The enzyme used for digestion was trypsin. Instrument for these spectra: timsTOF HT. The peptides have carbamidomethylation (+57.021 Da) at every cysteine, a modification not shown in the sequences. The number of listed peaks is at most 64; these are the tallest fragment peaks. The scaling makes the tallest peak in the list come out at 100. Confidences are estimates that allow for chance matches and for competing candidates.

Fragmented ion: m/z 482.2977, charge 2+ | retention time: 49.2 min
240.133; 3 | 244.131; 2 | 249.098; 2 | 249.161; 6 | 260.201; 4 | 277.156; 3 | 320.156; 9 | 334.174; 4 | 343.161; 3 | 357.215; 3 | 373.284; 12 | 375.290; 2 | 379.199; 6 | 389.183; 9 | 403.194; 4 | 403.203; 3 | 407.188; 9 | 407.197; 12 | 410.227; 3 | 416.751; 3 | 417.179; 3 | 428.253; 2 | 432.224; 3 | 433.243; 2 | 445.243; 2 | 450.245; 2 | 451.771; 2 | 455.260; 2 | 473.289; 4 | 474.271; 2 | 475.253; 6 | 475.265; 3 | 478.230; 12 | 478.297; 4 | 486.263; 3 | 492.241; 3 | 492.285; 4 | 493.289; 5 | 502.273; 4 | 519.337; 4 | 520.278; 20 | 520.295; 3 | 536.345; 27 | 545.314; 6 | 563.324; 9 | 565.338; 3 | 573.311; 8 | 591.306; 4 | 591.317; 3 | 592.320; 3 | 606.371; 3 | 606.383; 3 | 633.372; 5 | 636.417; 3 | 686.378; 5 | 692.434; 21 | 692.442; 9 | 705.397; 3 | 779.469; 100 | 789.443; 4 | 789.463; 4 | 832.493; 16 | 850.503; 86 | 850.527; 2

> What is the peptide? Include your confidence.
IASGVYLLK (prob. 0.99)

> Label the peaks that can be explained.
244.13: internal SGV
249.16: internal YL-CO
260.20: y(2)
277.16: internal YL
373.28: y(3)
407.20: internal SGVY
416.75: y(8)-H2O++
428.25: b(5)
433.24: internal GVYL
473.29: parent-H2O++
536.35: y(4)
563.32: a(6)
573.31: b(6)-H2O
591.32: b(6)
692.43: y(6)
779.47: y(7)
832.49: y(8)-H2O
850.50: y(8)

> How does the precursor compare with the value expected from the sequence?
Theory gives m/z 482.2973; the error is then +0.8 ppm.

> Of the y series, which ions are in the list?
y2, y3, y4, y6, y7 and y8.

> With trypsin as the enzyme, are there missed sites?
None.

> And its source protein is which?
T9SS C-terminal target domain-containing protein (D1631_04930, A0A3M7TCW8), residues 784 to 792; number of other genes with the same peptide: 1.